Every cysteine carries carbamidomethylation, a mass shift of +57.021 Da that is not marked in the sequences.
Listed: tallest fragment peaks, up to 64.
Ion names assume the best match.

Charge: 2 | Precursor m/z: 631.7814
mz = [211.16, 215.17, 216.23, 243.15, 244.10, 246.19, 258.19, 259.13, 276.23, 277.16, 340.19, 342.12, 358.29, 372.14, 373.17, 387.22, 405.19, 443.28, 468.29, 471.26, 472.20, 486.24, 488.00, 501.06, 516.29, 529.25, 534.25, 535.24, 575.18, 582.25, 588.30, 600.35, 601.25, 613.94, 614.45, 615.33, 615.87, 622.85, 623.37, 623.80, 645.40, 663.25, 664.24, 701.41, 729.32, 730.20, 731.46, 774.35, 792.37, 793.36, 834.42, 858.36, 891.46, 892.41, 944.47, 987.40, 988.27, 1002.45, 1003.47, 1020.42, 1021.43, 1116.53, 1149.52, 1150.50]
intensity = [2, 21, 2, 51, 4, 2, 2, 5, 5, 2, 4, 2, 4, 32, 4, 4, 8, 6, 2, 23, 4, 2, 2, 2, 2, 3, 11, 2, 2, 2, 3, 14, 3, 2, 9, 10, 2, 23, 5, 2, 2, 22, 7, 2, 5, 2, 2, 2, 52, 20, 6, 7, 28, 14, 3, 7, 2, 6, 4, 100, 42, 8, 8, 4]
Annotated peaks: y2+ +EK (276.23); y3+ +E (405.19); y4+ +E (534.25); y5+ +E (663.25); y6+ +E (792.37); y7+ +V (891.46); y8+ +E (1020.42); y9+ +E (1149.52); b2+ +IE (243.15); b3+ +E (372.14); b4+ +V (471.26); b5+ +E (600.35); b6+ +E (729.32); b7+ +E (858.36); b8+ +E (987.40); b9+ +E (1116.53); y2-H2O+ (258.19); y2-NH3+ (259.13); y3-H2O+ (387.22); y6-H2O+ (774.35); y8-H2O+ (1002.45); b5-H2O+ (582.25); a2+ (215.17); a4+ (443.28); a6+ (701.41); parent-H2O++ (622.85); b3+ 13C (373.17); b4+ 13C (472.20); y4+ 13C (535.24); b5+ 13C (601.25); y5+ 13C (664.24); b6+ 13C (730.20); y6+ 13C (793.36); y7+ 13C (892.41); b8+ 13C (988.27); y8+ 13C (1021.43); y9+ 13C (1150.50)
Leading candidate: IEEVEEEEEK [firm]
Modifications: none
Monoisotopic mass: 1261.5562 Da
Intensity explained: 87%
Precursor neutral mass: 1261.548 Da

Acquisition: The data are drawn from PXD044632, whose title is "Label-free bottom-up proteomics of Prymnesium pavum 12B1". The sample was obtained from Prymnesium parvum. The sample: strain: 12B1; material: lyophilized cell pellet; extract: tryptic peptides (urea/SDS lysate). Protein cleavage by trypsin. The spectra come from Orbitrap Fusion, and fragmentation was by CID. Low-resolution MS/MS; allow 0.5 m/z on fragment masses.